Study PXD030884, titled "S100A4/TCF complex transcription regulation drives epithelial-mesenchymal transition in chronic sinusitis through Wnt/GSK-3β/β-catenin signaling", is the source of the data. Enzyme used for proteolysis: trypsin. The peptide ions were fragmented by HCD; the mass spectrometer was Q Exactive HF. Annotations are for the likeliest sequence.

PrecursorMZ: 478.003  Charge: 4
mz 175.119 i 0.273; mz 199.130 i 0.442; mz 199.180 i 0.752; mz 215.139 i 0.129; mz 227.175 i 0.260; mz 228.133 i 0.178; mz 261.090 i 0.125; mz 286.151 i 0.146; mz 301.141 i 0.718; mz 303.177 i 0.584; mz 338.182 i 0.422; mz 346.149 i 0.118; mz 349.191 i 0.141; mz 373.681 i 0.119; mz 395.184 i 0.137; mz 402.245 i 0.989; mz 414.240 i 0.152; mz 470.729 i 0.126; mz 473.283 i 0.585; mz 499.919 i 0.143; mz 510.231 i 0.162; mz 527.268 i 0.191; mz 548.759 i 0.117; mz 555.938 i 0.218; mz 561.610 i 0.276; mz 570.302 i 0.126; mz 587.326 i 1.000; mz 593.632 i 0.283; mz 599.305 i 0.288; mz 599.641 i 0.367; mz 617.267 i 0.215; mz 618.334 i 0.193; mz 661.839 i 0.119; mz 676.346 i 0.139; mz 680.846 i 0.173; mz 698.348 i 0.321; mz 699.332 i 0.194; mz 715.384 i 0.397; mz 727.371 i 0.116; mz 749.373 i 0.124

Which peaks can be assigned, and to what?
175.119	y1+ +R
303.177	y2+ +Q
402.245	y3+ +V
473.283	y4+ +A
587.326	y5+ +N
715.384	y6+ +Q
680.846	y12++
749.373	y13++ +H
499.919	y13+++
561.610	y15+++ +NA
599.305	y16+++ +L
227.175	b2+ +LL
661.839	b12++
286.151	y2-NH3+
570.302	y5-NH3+
618.334	b6-H2O+
199.180	a2+
228.133	internal LN
599.641	y16+++ isotope

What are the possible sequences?
LLNAHSSKDEVQNAVQR 99%

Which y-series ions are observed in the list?
y1, y2, y3, y4, y5, y6, y12, y13, y15 and y16.